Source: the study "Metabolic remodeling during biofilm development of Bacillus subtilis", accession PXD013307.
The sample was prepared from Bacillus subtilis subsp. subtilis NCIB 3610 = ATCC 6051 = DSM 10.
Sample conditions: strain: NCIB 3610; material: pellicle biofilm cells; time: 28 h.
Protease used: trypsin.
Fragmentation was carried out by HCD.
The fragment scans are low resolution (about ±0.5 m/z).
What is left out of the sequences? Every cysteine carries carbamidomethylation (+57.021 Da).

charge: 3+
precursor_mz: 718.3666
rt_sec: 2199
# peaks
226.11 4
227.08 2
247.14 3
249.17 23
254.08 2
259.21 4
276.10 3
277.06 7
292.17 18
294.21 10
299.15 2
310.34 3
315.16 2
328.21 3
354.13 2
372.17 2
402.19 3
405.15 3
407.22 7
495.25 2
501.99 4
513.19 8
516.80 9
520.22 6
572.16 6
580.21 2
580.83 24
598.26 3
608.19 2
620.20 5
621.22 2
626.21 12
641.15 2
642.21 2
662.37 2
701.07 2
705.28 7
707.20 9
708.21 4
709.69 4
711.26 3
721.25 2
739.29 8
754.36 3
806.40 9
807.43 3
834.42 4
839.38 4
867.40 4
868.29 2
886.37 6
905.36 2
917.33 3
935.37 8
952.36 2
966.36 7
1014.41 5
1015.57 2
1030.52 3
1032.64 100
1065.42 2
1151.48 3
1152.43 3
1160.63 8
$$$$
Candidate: LIDCEHAIAAGPVVSPQGYR [90%]
Modified residues: only the fixed ones | Chemical formula: C94H149N27O29S | Error: +2.1 ppm | Matched intensity: 12% | Cleavages seen: 7 of 19 | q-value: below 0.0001 | Protein: Probable xanthine dehydrogenase subunit D (pucD, O32144) | Protein positions: 615-634 | Protein's organism: Bacillus subtilis | Measured neutral mass: 2152.078 Da | Residues the ladder does not order: L1-A7, A9-G11, P16-R20
Peak labels:
- 806.40: y(7)
- 707.20: y(6)
- 935.37: b(8)-NH3
- 620.20: y(5)
- 839.38: b(7)
- 708.21: y(6) M+1
- 807.43: y(7) M+1
- 1151.48: b(11)
- 621.22: y(5) M+1
- 952.36: b(8)
- 905.36: y(8)